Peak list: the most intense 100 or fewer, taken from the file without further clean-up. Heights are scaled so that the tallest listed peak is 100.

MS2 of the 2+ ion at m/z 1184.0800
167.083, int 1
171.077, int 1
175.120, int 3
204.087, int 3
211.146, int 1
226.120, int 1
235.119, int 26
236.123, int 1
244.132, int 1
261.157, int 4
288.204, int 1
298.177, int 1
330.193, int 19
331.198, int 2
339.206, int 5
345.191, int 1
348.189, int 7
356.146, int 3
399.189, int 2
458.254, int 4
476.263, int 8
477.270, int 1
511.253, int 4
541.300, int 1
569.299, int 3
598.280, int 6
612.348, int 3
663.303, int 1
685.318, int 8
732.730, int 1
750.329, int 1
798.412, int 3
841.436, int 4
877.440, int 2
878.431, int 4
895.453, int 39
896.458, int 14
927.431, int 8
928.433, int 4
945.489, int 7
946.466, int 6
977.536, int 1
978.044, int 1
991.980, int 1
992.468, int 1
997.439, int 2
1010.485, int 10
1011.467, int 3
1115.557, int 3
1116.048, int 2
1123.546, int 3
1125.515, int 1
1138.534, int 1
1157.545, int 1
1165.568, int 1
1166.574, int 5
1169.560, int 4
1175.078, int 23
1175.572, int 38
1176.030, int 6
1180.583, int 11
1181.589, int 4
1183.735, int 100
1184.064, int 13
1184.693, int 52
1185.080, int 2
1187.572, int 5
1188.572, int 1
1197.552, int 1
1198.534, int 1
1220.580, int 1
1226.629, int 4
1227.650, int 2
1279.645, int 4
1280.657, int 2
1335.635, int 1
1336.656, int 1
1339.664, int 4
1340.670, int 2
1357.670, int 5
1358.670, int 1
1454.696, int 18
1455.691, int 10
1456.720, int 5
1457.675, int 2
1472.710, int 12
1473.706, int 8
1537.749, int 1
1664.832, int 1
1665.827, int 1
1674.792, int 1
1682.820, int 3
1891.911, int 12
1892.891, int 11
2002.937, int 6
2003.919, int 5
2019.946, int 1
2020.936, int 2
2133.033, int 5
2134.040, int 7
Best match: HPLQPEEQEVGIDPLSSYSNK (99%)
Modifications: none
Error: +2.7 ppm
Matched intensity: 58%
Bond coverage: 14 of 20
Measured neutral mass: 2366.145 Da
Ions assigned: 261.157 (y2), 348.189 (y3), 511.253 (y4), 598.280 (y5), 685.318 (y6), 798.412 (y7), 895.453 (y8), 1010.485 (y9), 1123.546 (y10), 1180.583 (y11), 1279.645 (y12), 1891.911 (y17), 946.466 (y17(2+)), 2133.033 (y19), 1115.557 (y20(2+)), 235.119 (b2), 476.263 (b4), 1187.572 (b10), 1357.670 (b12), 1472.710 (b13), 1682.820 (b15), 2019.946 (b18), 244.132 (y2-NH3), 877.440 (y8-H2O), 878.431 (y8-NH3), 992.468 (y9-H2O), 330.193 (b3-H2O), 458.254 (b4-H2O), 1169.560 (b10-H2O), 1339.664 (b12-H2O), 1454.696 (b13-H2O), 1664.832 (b15-H2O), 2002.937 (b18-NH3), 1175.078 (precursor-H2O(2+)), 1175.572 (precursor-NH3(2+)), 211.146 (internal PL), 226.120 (internal QP), 298.177 (internal PLS), 339.206 (internal PLQ), 356.146 (internal PEE), 236.123 (b2 isotope), 331.198 (b3-H2O isotope), 477.270 (b4 isotope), 896.458 (y8 isotope), 1181.589 (y11 isotope), 1188.572 (b10 isotope), 1280.657 (y12 isotope), 1340.670 (b12-H2O isotope), 1358.670 (b12 isotope), 1455.691 (b13-H2O isotope), 1473.706 (b13 isotope), 1665.827 (b15-H2O isotope), 2020.936 (b18 isotope), 2134.040 (y19 isotope)

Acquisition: Material from Homo sapiens was analysed. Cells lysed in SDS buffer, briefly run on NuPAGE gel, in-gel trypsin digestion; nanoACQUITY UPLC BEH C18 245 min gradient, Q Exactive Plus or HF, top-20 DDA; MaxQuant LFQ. Conditions of this sample: strain: OVISE; material: cultured cells; genotype: ARID1A mutant with tet-inducible wild-type ARID1A; treatment: vehicle (DMSO); time: 96 h; medium: RPMI 1640 with 10% fetal calf serum. Enzyme: trypsin. The fragments were produced by HCD.